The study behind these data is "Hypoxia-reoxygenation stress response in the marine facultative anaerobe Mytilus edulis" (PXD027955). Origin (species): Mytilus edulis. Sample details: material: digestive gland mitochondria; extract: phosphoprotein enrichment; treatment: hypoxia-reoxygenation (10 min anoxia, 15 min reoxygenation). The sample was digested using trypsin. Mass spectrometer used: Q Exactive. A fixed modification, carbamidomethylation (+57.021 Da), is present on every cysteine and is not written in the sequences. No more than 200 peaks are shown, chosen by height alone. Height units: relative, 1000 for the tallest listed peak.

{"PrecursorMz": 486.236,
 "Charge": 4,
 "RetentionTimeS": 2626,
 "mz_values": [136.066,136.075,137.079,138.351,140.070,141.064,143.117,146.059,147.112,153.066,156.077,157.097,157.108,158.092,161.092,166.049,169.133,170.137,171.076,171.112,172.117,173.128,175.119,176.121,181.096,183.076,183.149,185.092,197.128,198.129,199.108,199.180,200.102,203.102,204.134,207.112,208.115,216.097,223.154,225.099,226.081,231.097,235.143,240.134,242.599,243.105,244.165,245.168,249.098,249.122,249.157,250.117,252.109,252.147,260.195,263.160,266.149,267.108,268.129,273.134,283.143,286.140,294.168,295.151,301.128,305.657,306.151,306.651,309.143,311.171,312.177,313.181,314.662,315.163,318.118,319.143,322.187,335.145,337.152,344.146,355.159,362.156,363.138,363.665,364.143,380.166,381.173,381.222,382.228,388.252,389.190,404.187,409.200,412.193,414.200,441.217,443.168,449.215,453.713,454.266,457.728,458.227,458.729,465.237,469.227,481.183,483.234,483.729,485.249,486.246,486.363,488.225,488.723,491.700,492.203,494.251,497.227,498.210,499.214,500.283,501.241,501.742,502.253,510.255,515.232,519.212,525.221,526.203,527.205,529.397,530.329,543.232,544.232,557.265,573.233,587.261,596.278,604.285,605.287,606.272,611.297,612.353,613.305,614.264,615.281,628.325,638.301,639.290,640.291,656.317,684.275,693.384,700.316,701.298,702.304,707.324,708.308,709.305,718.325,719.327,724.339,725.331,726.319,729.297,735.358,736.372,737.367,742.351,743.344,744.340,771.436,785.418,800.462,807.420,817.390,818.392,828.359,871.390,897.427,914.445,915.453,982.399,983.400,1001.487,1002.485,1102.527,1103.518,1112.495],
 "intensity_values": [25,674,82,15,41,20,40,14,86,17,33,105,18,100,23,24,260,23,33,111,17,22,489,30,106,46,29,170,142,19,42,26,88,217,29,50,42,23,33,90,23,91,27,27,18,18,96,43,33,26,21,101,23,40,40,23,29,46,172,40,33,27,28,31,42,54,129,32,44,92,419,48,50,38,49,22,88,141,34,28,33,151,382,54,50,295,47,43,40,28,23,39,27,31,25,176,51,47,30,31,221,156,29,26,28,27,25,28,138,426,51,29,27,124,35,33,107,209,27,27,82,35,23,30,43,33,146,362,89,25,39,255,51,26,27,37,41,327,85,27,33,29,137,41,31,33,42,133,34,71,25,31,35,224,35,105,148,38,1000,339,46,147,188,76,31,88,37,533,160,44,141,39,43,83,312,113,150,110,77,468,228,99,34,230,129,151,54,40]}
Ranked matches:
- QNHYISPTSPVNYEHR 99%
Intensity explained: 65% | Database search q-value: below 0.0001 | From protein: Uncharacterized protein (MEDL_47423, A0A8S3TU63) | Residues: 319-334 | Protein's organism: Mytilus edulis | Measured neutral mass: 1940.915 Da | Order not fixed by the main ion series: Q1-N2
Annotation:
175.119: y1+ +R
312.177: y2+ +H
441.217: y3+ +E
604.285: y4+ +Y
718.325: y5+ +N
817.390: y6+ +V
409.200: y6++
273.134: y6+++
914.445: y7+ +P
457.728: y7++
1001.487: y8+ +S
501.241: y8++
1102.527: y9+ +T
243.105: b2+ +QN
380.166: b3+ +H
543.232: b4+ +Y
656.317: b5+ +I
743.344: b6+ +S
157.108: y1-H2O+
158.092: y1-NH3+
294.168: y2-H2O+
295.151: y2-NH3+
587.261: y4-NH3+
700.316: y5-H2O+
701.298: y5-NH3+
897.427: y7-NH3+
449.215: y7-NH3++
225.099: b2-H2O+
226.081: b2-NH3+
362.156: b3-H2O+
363.138: b3-NH3+
525.221: b4-H2O+
526.203: b4-NH3+
638.301: b5-H2O+
639.290: b5-NH3+
725.331: b6-H2O+
726.319: b6-NH3+
363.665: b6-NH3++
412.193: b7-NH3++
742.351: b13-H2O++
515.232: a4+
157.097: SP-CO internal
169.133: PV-CO internal
171.112: PT-CO internal
181.096: PT-H2O internal
185.092: SP internal
197.128: PV internal
199.108: PT internal
249.098: EH-H2O internal
252.109: NH internal
267.108: EH internal
268.129: SPT-H2O internal
286.140: SPT internal
301.128: HY internal
311.171: PVN internal
136.075: Y immonium
137.079: Y immonium 13C
170.137: PV-CO internal 13C
172.117: PT-CO internal 13C
176.121: y1+ 13C
198.129: PV internal 13C
313.181: y2+ 13C
364.143: b3-NH3+ 13C
381.173: b3+ 13C
458.227: y7++ 13C
458.729: y7++ 13C2
501.742: y8++ 13C
527.205: b4-NH3+ 13C
544.232: b4+ 13C
605.287: y4+ 13C
640.291: b5-NH3+ 13C
702.304: y5-NH3+ 13C
719.327: y5+ 13C
818.392: y6+ 13C
915.453: y7+ 13C
1002.485: y8+ 13C